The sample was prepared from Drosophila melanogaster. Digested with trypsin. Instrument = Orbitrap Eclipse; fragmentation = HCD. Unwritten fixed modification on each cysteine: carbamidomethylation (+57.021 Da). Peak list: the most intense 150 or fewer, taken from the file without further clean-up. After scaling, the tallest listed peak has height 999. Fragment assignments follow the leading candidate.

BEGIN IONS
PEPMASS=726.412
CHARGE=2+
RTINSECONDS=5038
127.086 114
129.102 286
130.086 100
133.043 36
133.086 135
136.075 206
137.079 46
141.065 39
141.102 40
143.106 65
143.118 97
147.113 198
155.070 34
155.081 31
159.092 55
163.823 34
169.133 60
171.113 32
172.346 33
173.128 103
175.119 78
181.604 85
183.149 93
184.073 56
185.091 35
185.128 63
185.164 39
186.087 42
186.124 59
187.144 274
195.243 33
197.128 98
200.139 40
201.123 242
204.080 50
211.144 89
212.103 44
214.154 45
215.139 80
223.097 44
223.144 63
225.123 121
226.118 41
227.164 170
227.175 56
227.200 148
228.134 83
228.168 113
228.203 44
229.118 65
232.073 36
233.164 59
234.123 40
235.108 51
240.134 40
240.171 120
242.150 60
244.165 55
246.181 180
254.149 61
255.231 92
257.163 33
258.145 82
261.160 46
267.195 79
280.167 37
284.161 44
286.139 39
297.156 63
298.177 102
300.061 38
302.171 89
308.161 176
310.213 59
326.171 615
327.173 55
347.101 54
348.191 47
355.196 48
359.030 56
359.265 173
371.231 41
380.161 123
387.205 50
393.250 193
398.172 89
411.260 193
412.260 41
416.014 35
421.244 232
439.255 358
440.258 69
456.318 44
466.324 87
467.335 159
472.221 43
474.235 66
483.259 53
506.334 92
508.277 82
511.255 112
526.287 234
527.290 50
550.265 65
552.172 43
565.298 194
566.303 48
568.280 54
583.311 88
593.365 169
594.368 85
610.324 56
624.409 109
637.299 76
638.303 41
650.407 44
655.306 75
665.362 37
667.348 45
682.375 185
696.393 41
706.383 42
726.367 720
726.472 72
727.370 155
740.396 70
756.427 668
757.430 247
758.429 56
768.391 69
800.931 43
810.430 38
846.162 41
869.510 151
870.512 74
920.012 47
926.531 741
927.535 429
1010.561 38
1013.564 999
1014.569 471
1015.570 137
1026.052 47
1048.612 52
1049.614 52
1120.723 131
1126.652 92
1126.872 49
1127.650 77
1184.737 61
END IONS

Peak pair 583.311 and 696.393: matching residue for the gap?
That is a gap of 113.082, so it matches leucine or isoleucine (L/I) (residue mass 113.084).

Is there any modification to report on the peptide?
Yes, it has cyclisation to pyroglutamate on the N-terminus.

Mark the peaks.
129.102 -> y1-H2O; 130.086 -> y1-NH3; 136.075 -> immonium Y; 137.079 -> immonium Y isotope; 143.118 -> int GI-CO; 147.113 -> y1; 171.113 -> int GI; 173.128 -> int LS-CO; 187.144 -> int LT-CO; 197.128 -> a2; 201.123 -> int LS; 215.139 -> int LT; 225.123 -> b2; 233.164 -> int FI-CO; 235.108 -> int SF; 240.134 -> int LSG-H2O; 246.181 -> y2; 258.145 -> int LSG; 261.160 -> int FI; 284.161 -> int TLS-H2O; 298.177 -> a3; 302.171 -> int TLS; 308.161 -> b3-H2O; 326.171 -> b3; 327.173 -> b3 isotope; 348.191 -> int SFI; 359.265 -> y3; 371.231 -> int LSGI; 380.161 -> int YSF-H2O; 398.172 -> int YSF; 411.260 -> a4; 412.260 -> a4 isotope; 421.244 -> b4-H2O; 439.255 -> b4; 440.258 -> b4 isotope; 506.334 -> y4; 508.277 -> b5-H2O; 511.255 -> int IYSF; 526.287 -> b5; 527.290 -> b5 isotope; 565.298 -> b6-H2O; 566.303 -> b6-H2O isotope; 583.311 -> b6; 593.365 -> y5; 594.368 -> y5 isotope; 696.393 -> b7; 756.427 -> y6; 757.430 -> y6 isotope; 758.429 -> y6 2nd isotope; 869.510 -> y7; 870.512 -> y7 isotope; 926.531 -> y8; 927.535 -> y8 isotope; 1013.564 -> y9; 1014.569 -> y9 isotope; 1015.570 -> y9 2nd isotope; 1126.652 -> y10; 1127.650 -> y10 isotope

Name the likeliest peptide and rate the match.
- [-17.0265]-QLTLSGIYSFIVK - 0.99

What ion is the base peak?
The peak at m/z 1013.564 is the ion y9, which here means the last 9 residues (SGIYSFIVK), charge 1+.